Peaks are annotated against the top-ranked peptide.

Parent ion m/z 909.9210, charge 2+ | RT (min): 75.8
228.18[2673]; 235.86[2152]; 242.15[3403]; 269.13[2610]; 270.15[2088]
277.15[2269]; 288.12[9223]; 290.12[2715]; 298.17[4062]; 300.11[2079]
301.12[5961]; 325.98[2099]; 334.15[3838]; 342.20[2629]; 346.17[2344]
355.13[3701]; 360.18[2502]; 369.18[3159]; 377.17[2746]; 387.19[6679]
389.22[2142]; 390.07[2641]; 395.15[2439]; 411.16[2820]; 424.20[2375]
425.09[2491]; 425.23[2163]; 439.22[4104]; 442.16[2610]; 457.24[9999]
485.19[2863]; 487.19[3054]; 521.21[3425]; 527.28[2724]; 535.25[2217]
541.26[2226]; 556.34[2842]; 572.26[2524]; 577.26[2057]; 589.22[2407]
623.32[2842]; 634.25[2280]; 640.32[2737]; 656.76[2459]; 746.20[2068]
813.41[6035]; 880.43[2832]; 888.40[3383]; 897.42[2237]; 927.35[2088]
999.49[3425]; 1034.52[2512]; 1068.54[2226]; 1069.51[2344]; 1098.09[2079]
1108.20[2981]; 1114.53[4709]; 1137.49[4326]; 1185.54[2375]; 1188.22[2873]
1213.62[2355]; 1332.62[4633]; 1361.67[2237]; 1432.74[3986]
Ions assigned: 457.24 (y4) | 813.41 (y7) | 999.49 (y8) | 1114.53 (y9) | 1185.54 (y10) | 1332.62 (y11) | 301.12 (b3) | 487.19 (b4) | 634.25 (b5)
Peptide matches:
  DGQWFADWQEVPQGR (confidence 90%)
Calculated mass: 1817.8121 Da
Mass error: +8.4 ppm
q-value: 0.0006
Neutral mass: 1817.827 Da
Order not shown by the fragments: D1-Q3, Q9-V11, P12-R15

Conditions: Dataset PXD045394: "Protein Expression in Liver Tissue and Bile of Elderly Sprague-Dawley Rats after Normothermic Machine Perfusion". The biological source of the sample is Rattus norvegicus. Experimental condition: strain: Sprague-Dawley; material: liver tissue. Peptides were produced with trypsin as the protease. Which instrument? impact II.